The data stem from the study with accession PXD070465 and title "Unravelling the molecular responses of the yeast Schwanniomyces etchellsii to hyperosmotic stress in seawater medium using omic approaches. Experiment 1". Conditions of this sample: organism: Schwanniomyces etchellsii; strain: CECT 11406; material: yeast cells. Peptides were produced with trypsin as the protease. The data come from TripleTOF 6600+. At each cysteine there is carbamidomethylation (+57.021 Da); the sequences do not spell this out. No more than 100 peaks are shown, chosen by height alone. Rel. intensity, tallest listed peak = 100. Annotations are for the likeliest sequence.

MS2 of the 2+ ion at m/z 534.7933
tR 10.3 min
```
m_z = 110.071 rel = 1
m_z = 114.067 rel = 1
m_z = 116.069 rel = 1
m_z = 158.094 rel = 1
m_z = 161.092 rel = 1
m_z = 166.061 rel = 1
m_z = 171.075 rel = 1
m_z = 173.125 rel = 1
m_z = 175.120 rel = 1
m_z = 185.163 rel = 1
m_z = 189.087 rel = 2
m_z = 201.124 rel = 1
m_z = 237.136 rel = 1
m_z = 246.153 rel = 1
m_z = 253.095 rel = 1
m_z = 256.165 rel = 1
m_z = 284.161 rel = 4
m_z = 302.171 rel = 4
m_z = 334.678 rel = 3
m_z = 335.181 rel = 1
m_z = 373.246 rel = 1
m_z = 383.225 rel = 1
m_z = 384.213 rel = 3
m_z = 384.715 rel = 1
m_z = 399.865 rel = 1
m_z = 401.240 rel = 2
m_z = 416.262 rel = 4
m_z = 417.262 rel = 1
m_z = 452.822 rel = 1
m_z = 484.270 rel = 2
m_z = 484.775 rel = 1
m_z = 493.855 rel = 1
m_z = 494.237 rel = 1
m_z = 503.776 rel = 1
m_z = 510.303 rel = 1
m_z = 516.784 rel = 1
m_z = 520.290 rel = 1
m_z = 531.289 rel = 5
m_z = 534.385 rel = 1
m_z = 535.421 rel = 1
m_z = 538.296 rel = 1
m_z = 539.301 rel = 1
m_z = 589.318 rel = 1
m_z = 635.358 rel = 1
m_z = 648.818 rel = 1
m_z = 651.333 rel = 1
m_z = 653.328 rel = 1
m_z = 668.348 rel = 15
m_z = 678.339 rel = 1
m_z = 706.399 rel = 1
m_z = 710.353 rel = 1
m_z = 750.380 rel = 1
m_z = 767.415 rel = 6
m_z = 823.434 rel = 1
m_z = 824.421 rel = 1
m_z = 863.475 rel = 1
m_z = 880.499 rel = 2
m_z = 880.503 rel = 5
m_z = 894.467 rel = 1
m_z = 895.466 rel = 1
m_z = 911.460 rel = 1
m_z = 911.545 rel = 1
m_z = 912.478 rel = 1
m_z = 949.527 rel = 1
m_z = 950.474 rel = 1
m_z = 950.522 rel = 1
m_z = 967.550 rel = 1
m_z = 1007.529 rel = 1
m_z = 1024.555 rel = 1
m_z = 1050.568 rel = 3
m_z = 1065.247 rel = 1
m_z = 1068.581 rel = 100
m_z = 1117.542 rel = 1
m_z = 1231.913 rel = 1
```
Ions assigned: 175.120 is y1, 246.153 is y2, 416.262 is y4, 531.289 is y5, 668.348 is y6, 334.678 is y6^2+, 767.415 is y7, 384.213 is y7^2+, 880.499 is y8, 484.270 is y9^2+, 189.087 is b2, 302.171 is b3, 401.240 is b4, 538.296 is b5, 653.328 is b6, 710.353 is b7, 823.434 is b8, 894.467 is b9, 158.094 is y1-NH3, 863.475 is y8-NH3, 949.527 is y9-H2O, 171.075 is b2-H2O, 284.161 is b3-H2O, 383.225 is b4-H2O, 520.290 is b5-H2O, 161.092 is a2, 373.246 is a4, 510.303 is a5, 1068.581 is precursor, 110.071 is imm H, 335.181 is y6^2+ 13C, 384.715 is y7^2+ 13C, 417.262 is y4 13C, 484.775 is y9^2+ 13C, 539.301 is b5 13C, 895.466 is b9 13C, 950.522 is y9-H2O 13C
ID: TSLVHDGLAR [99%]
Modifications: none
Elemental formula: C45H77N15O15
Backbone bonds with an ion: 9 of 9
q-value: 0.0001
Neutral mass: 1067.572 Da
Stretches of unproven order: none